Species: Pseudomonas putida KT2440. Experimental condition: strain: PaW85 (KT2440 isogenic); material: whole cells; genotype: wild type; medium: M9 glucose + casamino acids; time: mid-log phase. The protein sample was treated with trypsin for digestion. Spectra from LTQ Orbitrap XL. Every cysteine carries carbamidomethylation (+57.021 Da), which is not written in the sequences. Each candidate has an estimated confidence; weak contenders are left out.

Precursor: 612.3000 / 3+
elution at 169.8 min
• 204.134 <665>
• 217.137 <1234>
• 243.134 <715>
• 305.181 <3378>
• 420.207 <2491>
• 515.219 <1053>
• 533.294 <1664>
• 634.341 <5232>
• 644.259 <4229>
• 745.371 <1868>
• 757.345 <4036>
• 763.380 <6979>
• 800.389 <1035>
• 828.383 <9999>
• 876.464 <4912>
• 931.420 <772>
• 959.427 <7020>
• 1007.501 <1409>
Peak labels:
204.13 → y2 +GK
305.18 → y3 +T
420.21 → y4 +D
533.29 → y5 +L
634.34 → y6 +T
763.38 → y7 +E
876.46 → y8 +L
1007.50 → y9 +M
515.22 → b4
644.26 → b5 +E
757.35 → b6 +L
828.38 → b7 +A
959.43 → b8 +M
745.37 → y7-H2O
800.39 → a7
243.13 → internal EL
Peptide: ERNDELAMLETLDTGK
Match probability: 99%
Mods: none
Precursor error: +0.2 ppm
Bond coverage: 11 of 15
Taxon: Pseudomonas putida
Measured neutral mass: 1833.878 Da